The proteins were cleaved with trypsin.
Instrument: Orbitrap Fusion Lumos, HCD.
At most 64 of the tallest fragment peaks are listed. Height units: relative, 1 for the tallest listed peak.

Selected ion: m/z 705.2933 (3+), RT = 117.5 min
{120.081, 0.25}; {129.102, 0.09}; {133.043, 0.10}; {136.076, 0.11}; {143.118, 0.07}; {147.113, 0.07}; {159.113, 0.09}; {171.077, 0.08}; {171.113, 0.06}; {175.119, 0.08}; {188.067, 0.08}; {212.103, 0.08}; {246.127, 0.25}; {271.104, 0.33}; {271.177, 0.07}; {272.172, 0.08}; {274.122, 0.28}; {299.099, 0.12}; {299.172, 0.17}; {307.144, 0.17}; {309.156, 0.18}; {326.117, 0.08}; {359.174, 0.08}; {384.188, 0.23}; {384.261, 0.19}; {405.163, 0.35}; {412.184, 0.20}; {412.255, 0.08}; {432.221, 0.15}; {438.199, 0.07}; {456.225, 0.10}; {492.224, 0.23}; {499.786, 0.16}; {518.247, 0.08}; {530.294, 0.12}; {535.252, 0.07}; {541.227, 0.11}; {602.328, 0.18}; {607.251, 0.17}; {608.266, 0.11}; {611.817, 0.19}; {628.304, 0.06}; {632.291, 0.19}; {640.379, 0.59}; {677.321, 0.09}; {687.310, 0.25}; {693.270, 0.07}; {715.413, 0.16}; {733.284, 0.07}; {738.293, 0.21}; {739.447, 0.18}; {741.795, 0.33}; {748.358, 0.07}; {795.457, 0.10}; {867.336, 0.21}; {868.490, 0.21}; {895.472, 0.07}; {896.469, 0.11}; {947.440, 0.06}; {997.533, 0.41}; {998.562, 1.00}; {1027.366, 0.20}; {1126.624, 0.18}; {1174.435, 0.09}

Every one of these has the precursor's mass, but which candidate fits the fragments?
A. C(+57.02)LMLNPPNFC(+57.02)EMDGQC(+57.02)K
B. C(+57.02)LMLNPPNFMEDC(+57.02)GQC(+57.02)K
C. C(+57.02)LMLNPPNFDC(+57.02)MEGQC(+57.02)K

A = C(+57.02)LMLNPPNFC(+57.02)EMDGQC(+57.02)K. Matched fragment ions of the b and y series: 14 for A, 11 for B and 11 for C.

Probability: 0.99
Ion assignments:
405.163 → b3
741.795 → y12^2+
274.122 → b2
246.127 → a2
120.081 → immonium F
492.224 → y4
738.293 → y6
867.336 → y7
1027.366 → y8
632.291 → b5
309.156 → int(NPP)
307.144 → y2
607.251 → y5
133.043 → a1
456.225 → int(MLNP)
129.102 → y1-18
1174.435 → y9
518.247 → b4
359.174 → int(MLN)
733.284 → y12-17^2+
693.270 → y11^2+
147.113 → y1